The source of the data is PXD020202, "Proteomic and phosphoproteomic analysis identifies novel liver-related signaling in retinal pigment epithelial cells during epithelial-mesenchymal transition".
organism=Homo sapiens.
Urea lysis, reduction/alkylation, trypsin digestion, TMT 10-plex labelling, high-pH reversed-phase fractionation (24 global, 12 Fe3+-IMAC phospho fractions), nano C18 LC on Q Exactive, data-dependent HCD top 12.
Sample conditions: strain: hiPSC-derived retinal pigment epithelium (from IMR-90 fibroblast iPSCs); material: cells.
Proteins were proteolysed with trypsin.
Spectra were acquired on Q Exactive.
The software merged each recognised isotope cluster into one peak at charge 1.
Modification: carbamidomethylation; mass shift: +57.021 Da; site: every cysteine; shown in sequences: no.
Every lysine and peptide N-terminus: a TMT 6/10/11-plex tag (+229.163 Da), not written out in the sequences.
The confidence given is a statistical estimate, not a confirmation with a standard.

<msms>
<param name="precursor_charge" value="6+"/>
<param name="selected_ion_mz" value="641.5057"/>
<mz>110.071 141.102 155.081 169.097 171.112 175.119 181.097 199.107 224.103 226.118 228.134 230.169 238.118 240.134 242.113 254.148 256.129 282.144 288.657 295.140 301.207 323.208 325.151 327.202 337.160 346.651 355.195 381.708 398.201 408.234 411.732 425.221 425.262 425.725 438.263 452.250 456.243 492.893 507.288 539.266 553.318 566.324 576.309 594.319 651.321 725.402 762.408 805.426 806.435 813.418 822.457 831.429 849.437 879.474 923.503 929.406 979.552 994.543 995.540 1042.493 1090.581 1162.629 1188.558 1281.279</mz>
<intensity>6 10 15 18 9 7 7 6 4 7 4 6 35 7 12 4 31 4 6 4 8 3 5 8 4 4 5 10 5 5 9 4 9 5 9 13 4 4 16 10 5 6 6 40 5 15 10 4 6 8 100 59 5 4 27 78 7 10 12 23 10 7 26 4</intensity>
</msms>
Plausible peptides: {"AHS[Phospho]SPASLQLGAVSPGTLTPTGVVSGPAATPTAQHLR": "65%", "AHSS[Phospho]PASLQLGAVSPGTLTPTGVVSGPAATPTAQHLR": "25%"}
The peaks do not settle the modification site.
Source protein: Transcriptional coactivator YAP1 (YAP1, P46937) | Location: 125-161 | Observed mass: 3842.991 Da
Peak assignments, taking the likeliest candidate:
m/z 110.071: imm(H)
m/z 141.102: PA-CO internal
m/z 155.081: PG internal
m/z 169.097: PA internal
m/z 171.112: LG internal
m/z 175.119: y1
m/z 181.097: TP-H2O internal
m/z 199.107: TP internal
m/z 224.103: SPG-H2O internal
m/z 226.118: GPA internal
m/z 228.134: GAV internal
m/z 230.169: tag ion
m/z 238.118: SPA-H2O internal
m/z 240.134: PAA internal
m/z 242.113: SPG internal
m/z 254.148: b3-H3PO4(2+)
m/z 256.129: SPA internal
m/z 301.207: b1
m/z 337.160: AQH internal
m/z 346.651: b4(2+)
m/z 355.195: AVSP internal
m/z 381.708: b6-H3PO4(2+)
m/z 398.201: PTAQ internal
m/z 408.234: y3-NH3
m/z 411.732: y7(2+)
m/z 425.221: b7-H3PO4(2+)
m/z 425.262: y3
m/z 438.263: b2
m/z 507.288: b3-H3PO4
m/z 553.318: y4
m/z 594.319: b4-H3PO4
m/z 651.321: b10(2+)
m/z 725.402: y6
m/z 762.408: b6-H3PO4
m/z 805.426: y7-NH3
m/z 822.457: y7
m/z 849.437: b7-H3PO4
m/z 923.503: y8
m/z 929.406: b7-H2O
m/z 994.543: y9
m/z 995.540: y31(3+)
m/z 1042.493: b8-H2O
m/z 1090.581: b9-H3PO4
m/z 1162.629: y11
m/z 1188.558: b9